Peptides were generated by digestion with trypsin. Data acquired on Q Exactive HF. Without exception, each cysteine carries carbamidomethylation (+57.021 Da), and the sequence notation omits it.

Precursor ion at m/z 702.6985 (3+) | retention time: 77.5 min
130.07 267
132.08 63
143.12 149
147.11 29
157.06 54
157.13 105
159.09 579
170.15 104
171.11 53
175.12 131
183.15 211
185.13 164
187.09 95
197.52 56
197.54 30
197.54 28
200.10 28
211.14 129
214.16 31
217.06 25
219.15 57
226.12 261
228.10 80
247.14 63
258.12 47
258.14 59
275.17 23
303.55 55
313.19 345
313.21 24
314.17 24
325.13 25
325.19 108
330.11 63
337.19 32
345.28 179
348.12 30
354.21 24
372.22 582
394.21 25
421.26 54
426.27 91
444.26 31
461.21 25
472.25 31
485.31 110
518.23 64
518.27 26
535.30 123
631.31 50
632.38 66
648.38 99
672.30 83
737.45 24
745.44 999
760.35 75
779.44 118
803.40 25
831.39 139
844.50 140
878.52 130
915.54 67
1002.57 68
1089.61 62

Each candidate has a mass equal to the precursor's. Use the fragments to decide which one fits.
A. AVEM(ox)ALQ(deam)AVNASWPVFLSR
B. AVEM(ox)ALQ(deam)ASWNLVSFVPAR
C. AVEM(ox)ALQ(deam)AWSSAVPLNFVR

Choose C, AVEM(ox)ALQ(deam)AWSSAVPLNFVR. A count of matched b and y ions gives 6 for A, 7 for B and 14 for C.

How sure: firm
Assignments: 175.12 y1, 421.26 y3, 535.30 y4, 648.38 y5, 745.44 y6, 844.50 y7, 915.54 y8, 1002.57 y9, 1089.61 y10, 171.11 b2, 518.23 b5, 631.31 b6, 760.35 b7, 831.39 b8, 518.27 y4-NH3, 143.12 a2, 803.40 a8, 157.13 internal AL-CO, 183.15 internal PL-CO, 185.13 internal AL, 211.14 internal PL, 219.15 internal FV-CO, 247.14 internal FV, 258.12 internal AW, 258.14 internal SAV, 314.17 internal ALQ(deam), 325.19 internal PLN, 330.11 internal EM(ox)A-H2O, 348.12 internal EM(ox)A, 461.21 internal EM(ox)AL, 472.25 internal PLNF, 159.09 immonium W